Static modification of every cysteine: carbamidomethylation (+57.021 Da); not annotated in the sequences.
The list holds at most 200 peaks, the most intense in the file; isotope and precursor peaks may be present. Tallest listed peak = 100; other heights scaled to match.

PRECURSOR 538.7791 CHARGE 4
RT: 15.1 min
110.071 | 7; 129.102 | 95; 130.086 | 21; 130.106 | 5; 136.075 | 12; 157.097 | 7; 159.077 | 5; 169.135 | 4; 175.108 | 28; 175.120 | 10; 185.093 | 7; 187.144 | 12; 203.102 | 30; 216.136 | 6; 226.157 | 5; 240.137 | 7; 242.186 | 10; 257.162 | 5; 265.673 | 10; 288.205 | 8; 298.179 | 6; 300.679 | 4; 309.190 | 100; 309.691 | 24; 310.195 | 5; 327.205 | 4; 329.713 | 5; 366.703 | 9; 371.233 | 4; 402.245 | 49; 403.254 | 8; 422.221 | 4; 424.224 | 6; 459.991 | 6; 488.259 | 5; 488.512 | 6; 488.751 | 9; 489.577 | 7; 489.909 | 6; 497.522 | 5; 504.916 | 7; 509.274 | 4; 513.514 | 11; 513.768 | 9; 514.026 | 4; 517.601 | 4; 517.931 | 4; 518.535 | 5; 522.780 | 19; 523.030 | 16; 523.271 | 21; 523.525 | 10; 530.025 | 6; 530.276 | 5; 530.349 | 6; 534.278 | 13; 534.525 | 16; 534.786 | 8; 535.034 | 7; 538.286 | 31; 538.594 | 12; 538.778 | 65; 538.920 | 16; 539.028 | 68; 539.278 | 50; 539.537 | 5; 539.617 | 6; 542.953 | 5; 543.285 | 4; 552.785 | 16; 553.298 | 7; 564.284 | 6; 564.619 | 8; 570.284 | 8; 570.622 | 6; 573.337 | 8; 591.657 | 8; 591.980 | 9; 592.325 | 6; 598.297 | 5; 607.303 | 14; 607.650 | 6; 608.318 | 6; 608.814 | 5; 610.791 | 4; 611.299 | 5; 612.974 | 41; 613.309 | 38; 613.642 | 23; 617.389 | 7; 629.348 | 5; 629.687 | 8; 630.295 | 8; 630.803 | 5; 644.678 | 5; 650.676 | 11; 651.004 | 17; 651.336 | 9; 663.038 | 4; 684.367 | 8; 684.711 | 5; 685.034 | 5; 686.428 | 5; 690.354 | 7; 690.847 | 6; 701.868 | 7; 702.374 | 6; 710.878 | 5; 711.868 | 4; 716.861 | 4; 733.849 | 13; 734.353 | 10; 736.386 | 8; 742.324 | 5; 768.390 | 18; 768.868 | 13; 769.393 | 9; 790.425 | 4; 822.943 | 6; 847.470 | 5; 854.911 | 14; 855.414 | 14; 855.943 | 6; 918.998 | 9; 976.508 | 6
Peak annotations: y1 +R (175.120); y2 +L (288.205); y3 +N (402.245); y4 +K (530.349); y4(2+) (265.673); y5(2+) +S (309.190); y6(2+) +D (366.703); y7(2+) +D (424.224); y9(2+) +KE (552.785); y12(2+) +SM[Oxidation]Q (733.849); y12(3+) (489.577); y14(2+) +EI (854.911); y14(3+) (570.284); y15(3+) +K (612.974); y16(3+) +I (650.676); y17(4+) +T (513.514); b2 +TT (203.102); y4-NH3(2+) (257.162); y5-NH3(2+) (300.679); b2-H2O (185.093); b3-H2O (298.179); a2 (175.108); precursor-CH4SO(4+) (522.780); precursor-H2O(4+) (534.278); precursor-NH3(4+) (534.525); precursor(4+) (538.778); y5(2+)+i (309.691); y5(2+)+2i (310.195); y12(3+)+i (489.909); y17(4+)+i (513.768); precursor-CH4SO(4+)+i (523.030); precursor(4+)+i (539.028); precursor(4+)+2i (539.278); y14(3+)+i (570.622); y15(3+)+i (613.309); y15(3+)+2i (613.642); y12(2+)+i (734.353); y14(2+)+i (855.414)
Likeliest peptide: TTIKEISM[Oxidation]QKEDDSKNLR (99%)
Modifications: oxidation on M8 | Formula: C88H154N26O34S | Theoretical neutral mass: 2151.0841 Da | Precursor mass error: +1.5 ppm | Share of listed intensity explained: 52% | Protein's organism: Homo sapiens | Measured neutral mass: 2151.087 Da

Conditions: The material is from Homo sapiens. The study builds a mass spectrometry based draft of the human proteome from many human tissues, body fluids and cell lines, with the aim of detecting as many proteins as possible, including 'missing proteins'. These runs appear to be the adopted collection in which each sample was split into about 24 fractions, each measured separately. The digestion used trypsin. The method of fragmentation was HCD.